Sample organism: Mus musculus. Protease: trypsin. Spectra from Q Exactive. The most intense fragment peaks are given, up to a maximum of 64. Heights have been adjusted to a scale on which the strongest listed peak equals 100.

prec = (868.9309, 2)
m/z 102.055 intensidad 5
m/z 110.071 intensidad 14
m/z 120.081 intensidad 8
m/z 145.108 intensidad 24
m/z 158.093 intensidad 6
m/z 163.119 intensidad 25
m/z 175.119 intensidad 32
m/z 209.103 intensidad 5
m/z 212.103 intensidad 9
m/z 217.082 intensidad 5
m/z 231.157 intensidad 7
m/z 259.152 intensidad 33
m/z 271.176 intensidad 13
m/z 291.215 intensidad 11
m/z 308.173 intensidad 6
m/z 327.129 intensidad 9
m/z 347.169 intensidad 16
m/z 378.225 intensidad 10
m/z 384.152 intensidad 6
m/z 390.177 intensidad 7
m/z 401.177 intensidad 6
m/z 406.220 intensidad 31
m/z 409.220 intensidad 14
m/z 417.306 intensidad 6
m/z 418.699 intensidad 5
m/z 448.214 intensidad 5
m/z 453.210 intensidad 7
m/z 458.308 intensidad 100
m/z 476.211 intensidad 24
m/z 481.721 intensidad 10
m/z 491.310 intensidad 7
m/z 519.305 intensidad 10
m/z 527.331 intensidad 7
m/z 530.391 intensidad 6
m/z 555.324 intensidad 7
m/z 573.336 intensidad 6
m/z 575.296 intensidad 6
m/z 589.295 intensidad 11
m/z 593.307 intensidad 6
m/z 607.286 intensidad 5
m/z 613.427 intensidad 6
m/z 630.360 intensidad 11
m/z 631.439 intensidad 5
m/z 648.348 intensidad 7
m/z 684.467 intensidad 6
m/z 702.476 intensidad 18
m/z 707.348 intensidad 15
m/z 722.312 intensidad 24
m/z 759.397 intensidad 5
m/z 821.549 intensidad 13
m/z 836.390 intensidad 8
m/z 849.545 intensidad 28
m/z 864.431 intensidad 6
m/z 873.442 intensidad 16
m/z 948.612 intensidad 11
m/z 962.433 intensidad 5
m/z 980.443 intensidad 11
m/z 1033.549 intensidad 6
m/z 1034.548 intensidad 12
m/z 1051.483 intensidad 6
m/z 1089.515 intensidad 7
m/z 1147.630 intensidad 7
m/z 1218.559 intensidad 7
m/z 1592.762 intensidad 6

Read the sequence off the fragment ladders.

A precursor at m/z 868.9309 with charge 2+ means a neutral mass of 1735.847 Da.

Start at 19.018 (water plus a proton) and follow the y series from the C-terminus:
y1 175.119: +156.101 = R
y 458.308: +283.189 = a gap of unknown composition
y 573.336: +115.028 = a mass that would fit D
y 630.360: +57.024 = G
y 759.397: +129.037 = E
y 873.442: +114.045 = N
y 1089.515: +216.073 = possibly D + T, or E + S
y 1218.559: +129.044 = E
Gap from the last y ion to MH+: 518.30 = a gap of unknown composition

Starting from a proton (1.007), the b series reads from the N-terminus:
b1 259.152: +258.145 = N with the terminal +144.10
b2 406.220: +147.068 = F
b3 519.305: +113.085 = L/I
b4 648.348: +129.043 = E

Putting the steps together: (+144.10)-NFLE{216.073}NEG{115.028}{283.189}R. This is not a full sequence. L is written for L/I.

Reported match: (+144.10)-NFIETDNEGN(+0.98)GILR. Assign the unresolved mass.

216.073 Da is TD, whose residues add up to 216.075.
115.028 Da is N(+0.98), whose residues add up to 115.027.
283.189 Da is GIL, whose residues add up to 283.190.
The whole peptide comes to 1735.850 Da, against 1735.847 measured.

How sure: confident
Ions assigned: 175.119 y1+ | 458.308 y4+ | 573.336 y5+ | 630.360 y6+ | 759.397 y7+ | 873.442 y8+ | 1089.515 y10+ | 1218.559 y11+ | 259.152 b1+ | 406.220 b2+ | 519.305 b3+ | 648.348 b4+ | 158.093 y1-NH3+ | 271.176 y2-NH3+ | 231.157 a1+ | 378.225 a2+ | 491.310 a3+ | 217.082 int(TD) | 102.055 immonium E | 120.081 immonium F | 145.108 intact tag